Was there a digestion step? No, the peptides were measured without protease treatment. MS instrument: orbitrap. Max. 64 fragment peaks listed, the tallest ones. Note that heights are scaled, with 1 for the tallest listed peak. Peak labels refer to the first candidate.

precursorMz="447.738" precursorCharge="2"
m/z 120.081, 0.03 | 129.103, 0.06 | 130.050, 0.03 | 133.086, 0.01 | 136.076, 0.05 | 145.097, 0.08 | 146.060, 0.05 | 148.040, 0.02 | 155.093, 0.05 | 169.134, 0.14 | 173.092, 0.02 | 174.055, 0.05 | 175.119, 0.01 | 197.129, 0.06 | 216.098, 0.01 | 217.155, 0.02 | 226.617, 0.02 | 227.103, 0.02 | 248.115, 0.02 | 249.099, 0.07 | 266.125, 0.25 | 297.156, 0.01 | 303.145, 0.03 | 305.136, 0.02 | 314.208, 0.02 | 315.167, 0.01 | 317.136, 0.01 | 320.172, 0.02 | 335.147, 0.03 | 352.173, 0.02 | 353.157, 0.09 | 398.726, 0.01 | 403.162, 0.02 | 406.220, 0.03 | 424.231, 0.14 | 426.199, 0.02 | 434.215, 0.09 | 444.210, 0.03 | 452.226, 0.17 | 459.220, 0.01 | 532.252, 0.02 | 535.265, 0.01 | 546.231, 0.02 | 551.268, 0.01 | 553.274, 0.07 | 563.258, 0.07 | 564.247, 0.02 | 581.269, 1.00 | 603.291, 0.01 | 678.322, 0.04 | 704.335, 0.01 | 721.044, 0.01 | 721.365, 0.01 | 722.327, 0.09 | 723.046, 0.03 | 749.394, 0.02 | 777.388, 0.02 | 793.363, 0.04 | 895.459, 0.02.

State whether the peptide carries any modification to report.
No modification to report.

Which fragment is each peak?
y2 +VV = 217.155 | y3 +P = 314.208 | b2 +HQ = 266.125 | b3 +S = 353.157 | b4 +V = 452.226 | b4++ = 226.617 | b5 +E = 581.269 | b6 +P = 678.322 | b7 +V = 777.388 | b2-H2O = 248.115 | b2-NH3 = 249.099 | b3-H2O = 335.147 | b4-H2O = 434.215 | b5-H2O = 563.258 | b5-NH3 = 564.247 | a4 = 424.231 | a5 = 553.274 | a7 = 749.394 | internal-PV-CO = 169.134 | internal-PV = 197.129 | internal-QS = 216.098 | internal-EP = 227.103 | internal-QSV-H2O = 297.156 | internal-QSV = 315.167 | internal-QSVE = 444.210

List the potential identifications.
HQSVEPVV
Confidence: 99%
Also possible: nothing close